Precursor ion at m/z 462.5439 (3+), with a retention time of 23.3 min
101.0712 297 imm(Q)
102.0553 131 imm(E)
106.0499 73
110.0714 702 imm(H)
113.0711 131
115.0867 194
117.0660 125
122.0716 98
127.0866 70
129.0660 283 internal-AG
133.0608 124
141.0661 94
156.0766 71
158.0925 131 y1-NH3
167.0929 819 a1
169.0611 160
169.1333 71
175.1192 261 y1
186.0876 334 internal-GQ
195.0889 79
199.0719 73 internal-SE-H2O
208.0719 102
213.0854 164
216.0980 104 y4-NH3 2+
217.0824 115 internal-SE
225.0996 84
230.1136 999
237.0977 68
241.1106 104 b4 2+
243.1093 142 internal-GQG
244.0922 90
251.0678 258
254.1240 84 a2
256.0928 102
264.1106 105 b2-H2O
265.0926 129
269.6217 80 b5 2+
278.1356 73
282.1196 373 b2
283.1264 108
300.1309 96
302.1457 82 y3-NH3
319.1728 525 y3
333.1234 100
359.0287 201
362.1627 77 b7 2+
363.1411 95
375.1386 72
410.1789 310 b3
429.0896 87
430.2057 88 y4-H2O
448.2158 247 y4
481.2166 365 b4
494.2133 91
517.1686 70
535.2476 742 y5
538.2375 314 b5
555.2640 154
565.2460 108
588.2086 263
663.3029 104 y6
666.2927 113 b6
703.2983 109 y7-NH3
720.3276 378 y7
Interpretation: H(+57.02)SQAGQGQSEGSR - 0.55; alternatively (+57.02)-HSQAGQGQSEGSR - 0.35
These differ only in where the modification sits.
Protein match: Filaggrin (FLG, P20930) | Residues: 925-937 | Organism: Homo sapiens

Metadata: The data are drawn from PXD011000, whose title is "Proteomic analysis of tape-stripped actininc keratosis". The origin of the sample is Homo sapiens. Conditions of this sample: material: skin stratum corneum (tape strip); clinical group: normal skin. The digest was prepared with trypsin. Note that the data were acquired on Q Exactive with HCD fragmentation.